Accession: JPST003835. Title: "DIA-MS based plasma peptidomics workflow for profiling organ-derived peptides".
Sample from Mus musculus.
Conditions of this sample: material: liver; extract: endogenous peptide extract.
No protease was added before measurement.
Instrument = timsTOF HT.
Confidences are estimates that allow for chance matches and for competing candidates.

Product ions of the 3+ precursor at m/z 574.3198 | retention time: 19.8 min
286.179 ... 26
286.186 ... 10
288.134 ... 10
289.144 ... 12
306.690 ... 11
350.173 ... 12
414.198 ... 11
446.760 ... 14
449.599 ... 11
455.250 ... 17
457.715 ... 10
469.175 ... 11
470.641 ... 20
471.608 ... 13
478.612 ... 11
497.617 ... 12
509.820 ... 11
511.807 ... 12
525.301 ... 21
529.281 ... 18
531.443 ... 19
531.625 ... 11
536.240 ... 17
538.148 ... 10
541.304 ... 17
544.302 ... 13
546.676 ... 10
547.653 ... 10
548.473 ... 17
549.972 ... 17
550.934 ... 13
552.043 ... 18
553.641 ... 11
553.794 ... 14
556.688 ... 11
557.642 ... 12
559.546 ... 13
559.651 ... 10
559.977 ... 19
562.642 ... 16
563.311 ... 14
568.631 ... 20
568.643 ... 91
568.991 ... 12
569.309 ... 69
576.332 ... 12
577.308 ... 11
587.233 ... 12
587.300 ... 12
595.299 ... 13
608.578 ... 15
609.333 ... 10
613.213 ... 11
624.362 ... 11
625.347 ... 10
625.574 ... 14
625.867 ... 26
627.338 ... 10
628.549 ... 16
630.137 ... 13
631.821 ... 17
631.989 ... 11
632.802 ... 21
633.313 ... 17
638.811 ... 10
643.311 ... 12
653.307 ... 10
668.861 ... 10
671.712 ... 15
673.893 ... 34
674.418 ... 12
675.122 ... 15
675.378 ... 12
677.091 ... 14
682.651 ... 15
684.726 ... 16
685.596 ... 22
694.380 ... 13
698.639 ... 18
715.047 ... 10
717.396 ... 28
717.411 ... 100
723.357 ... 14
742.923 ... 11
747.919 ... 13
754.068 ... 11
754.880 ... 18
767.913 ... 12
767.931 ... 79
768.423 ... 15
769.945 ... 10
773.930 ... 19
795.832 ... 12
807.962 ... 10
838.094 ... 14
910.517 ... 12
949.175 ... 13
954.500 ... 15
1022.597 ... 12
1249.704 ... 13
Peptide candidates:
1. WTSPQVIKETHKPLG (90%)
Modifications: none
Calculated monoisotopic mass: 1719.9308 Da
Precursor mass error: +3.9 ppm
Matched intensity: 24%
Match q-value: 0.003
Protein: Delta-1-pyrroline-5-carboxylate dehydrogenase, mitochondrial (Aldh4a1, Q8CHT0)
Location: 540-554
Protein's organism: Mus musculus
Precursor neutral mass: 1719.938 Da
Peak labels:
mz,ion
286.18,y(3)
288.13,b(2)
414.20,internal-TSPQ
449.60,y(12)(3+)
478.61,y(13)(3+)
511.81,y(9)(2+)
568.64,precursor-17(3+)
577.31,b(10)-17(2+)
673.89,y(12)(2+)
717.41,y(13)(2+)
767.93,y(14)(2+)
1022.60,y(9)